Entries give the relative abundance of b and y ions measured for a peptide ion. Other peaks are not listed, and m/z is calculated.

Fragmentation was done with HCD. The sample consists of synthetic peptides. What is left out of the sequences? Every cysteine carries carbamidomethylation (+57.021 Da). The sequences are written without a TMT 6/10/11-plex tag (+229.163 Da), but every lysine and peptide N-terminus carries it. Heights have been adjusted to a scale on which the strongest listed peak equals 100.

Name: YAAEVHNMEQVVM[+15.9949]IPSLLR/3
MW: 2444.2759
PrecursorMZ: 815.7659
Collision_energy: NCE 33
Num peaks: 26
175.119 15 y1
288.203 5 y2
393.234 5 b1
450.742 54 b6++
507.764 100 b7++
535.308 5 b3
573.284 32 b8++
585.372 37 y5
637.805 54 b9++
664.350 37 b4
698.456 12 y6
701.835 78 b10++
751.369 44 b11++
763.419 49 b5
800.903 17 b12++
841.939 5 y14++
845.491 20 y7
874.421 15 b13++
900.478 10 b6
930.963 5 b14++
944.560 27 y8
1043.628 12 y9
1171.687 10 y10
1300.729 7 y11
1431.770 2 y12
1545.813 5 y13

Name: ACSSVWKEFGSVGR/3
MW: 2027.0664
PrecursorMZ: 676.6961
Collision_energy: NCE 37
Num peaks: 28
159.092 28 Imm-W
175.119 100 y1
232.140 17 y2
301.207 70 b1
331.209 9 y3
418.241 7 y4
461.238 24 b2
475.262 31 y5
548.270 18 b3
554.819 10 y8++
622.331 76 y6
635.302 48 b4
639.357 53 b7++
647.859 28 y9++
703.879 72 b8++
734.370 62 b5
740.909 22 y11++
751.373 37 y7
777.413 26 b9++
784.425 21 y12++
805.924 26 b10++
849.440 65 b11++
864.440 55 y13++
898.974 9 b12++
920.450 23 b6
927.485 80 b13++
1108.631 13 y8
1294.711 11 y9

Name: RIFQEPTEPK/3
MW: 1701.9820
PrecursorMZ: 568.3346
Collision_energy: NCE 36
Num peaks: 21
193.639 4 b1++
237.168 14 y2++
323.716 3 b3++
376.276 19 y1
386.271 3 b1
387.745 12 b4++
400.739 9 y5++
452.266 52 b5++
473.328 100 y2
499.355 1 b2
500.793 20 b6++
551.316 15 b7++
602.371 16 y3
615.838 30 b8++
646.424 3 b3
664.364 1 b9++
703.419 12 y4
800.472 25 y5
903.525 12 b5
929.514 1 y6
1230.668 4 b8

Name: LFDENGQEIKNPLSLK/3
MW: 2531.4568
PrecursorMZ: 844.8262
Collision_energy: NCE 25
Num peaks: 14
343.254 17 b1
376.276 17 y1
605.350 67 b3
629.418 17 y7++
685.960 33 y8++
786.529 50 y5
816.953 67 b10++
873.975 83 b11++
900.043 17 y12++
964.565 100 y13++
979.043 17 b13++
1079.101 17 b15++
1095.612 33 y15++
1162.558 17 b8

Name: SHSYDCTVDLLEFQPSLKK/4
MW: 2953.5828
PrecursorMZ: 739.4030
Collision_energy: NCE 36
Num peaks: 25
271.150 6 b3++
317.202 5 b1
352.682 4 b4++
367.270 6 y2++
376.276 31 y1
410.195 46 b5++
423.812 3 y3++
454.261 15 b2
467.328 5 y4++
490.211 18 b6++
515.855 100 y5++
540.734 11 b7++
541.293 9 b3
579.884 17 y6++
590.269 5 b8++
647.782 85 b9++
653.418 38 y7++
717.940 41 y8++
733.534 4 y2
774.482 27 y9++
819.383 25 b5
831.024 8 y10++
888.537 20 y11++
1080.462 4 b7
1294.557 9 b9

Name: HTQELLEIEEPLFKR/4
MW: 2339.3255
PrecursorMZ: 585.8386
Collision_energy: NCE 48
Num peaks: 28
175.119 37 y1
184.118 27 b1++
234.642 14 b2++
266.692 2 y2++
298.671 57 b3++
363.193 71 b4++
367.229 100 b1
419.735 10 b5++
445.295 64 y5++
468.277 41 b2
509.816 13 y6++
532.377 2 y2
574.337 10 y7++
596.335 28 b3
597.340 8 b8++
630.879 10 y8++
679.445 2 y3
695.401 8 y9++
725.378 36 b4
726.383 13 b10++
751.943 4 y10++
792.529 2 y4
838.462 7 b5
889.582 16 y5
951.546 1 b6
1018.625 2 y6
1147.667 3 y7
1260.751 1 y8

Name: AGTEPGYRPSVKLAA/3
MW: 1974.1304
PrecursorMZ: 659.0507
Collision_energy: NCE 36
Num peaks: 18
301.207 8 b1
358.229 3 b2
457.797 4 y7++
459.276 8 b3
531.282 29 b8++
535.848 2 y8++
588.319 69 b4
617.379 2 y9++
631.434 5 y4
694.417 100 y11++
742.393 10 b6
758.938 4 y12++
809.462 2 y13++
817.534 1 y6
837.972 15 y14++
905.457 5 b7
914.587 33 y7
1387.826 1 y11

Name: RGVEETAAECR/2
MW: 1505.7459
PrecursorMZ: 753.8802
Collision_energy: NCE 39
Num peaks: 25
175.119 56 y1
335.150 100 y2
386.271 24 b1
400.727 11 b5++
443.293 4 b2
451.251 19 b6++
464.192 4 y3
486.769 24 b7++
522.288 17 b8++
535.229 7 y4
542.361 4 b3
586.809 12 b9++
606.266 9 y5
666.824 8 b10++
671.404 16 b4
707.314 20 y6
800.446 12 b5
836.357 16 y7
901.494 7 b6
965.399 7 y8
972.531 12 b7
1043.568 11 b8
1064.468 4 y9
1121.489 32 y10
1172.611 18 b9

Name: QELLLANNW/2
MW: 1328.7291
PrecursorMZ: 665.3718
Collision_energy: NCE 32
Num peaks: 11
205.097 6 y1
319.140 8 y2
358.229 4 b1
433.183 2 y3
487.271 15 b2
600.355 41 b3
713.440 100 b4
826.524 63 b5
897.561 35 b6
1011.604 17 b7
1125.646 7 b8